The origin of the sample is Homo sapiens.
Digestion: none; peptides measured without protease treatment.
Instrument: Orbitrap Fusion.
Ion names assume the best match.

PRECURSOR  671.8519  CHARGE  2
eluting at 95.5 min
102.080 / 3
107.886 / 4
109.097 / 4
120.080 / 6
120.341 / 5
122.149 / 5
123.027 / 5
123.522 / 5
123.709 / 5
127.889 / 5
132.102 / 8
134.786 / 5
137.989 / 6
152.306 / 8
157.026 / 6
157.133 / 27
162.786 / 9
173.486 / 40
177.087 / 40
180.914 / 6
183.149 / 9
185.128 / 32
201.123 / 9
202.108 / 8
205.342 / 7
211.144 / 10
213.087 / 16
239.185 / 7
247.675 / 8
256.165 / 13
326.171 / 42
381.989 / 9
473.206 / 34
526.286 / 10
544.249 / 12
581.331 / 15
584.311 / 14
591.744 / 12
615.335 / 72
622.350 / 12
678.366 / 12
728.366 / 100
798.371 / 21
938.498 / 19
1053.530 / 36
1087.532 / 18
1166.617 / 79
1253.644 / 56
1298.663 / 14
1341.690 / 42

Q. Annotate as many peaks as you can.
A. y2 177.087; y6 615.335; y10 1087.532; b2 185.128; b3 256.165; b6 581.331; b7 728.366; b9 938.498; b10 1053.530; b11 1166.617; b12 1253.644; a2 157.133; internal PL-28 183.149; internal LS 201.123; internal PL 211.144; internal PD 213.087; internal PDL 326.171; internal PDLM(ox) 473.206; internal PLDLS 526.286

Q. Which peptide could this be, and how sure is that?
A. ALAPDLM(ox)PLDLSA, high

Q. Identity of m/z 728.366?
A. At m/z 728.366 the ion is b7, which denotes the first 7 residues (ALAPDLM), charge 1+.

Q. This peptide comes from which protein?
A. Zinc finger protein 516 (ZNF516, Q92618), residues 725 to 737.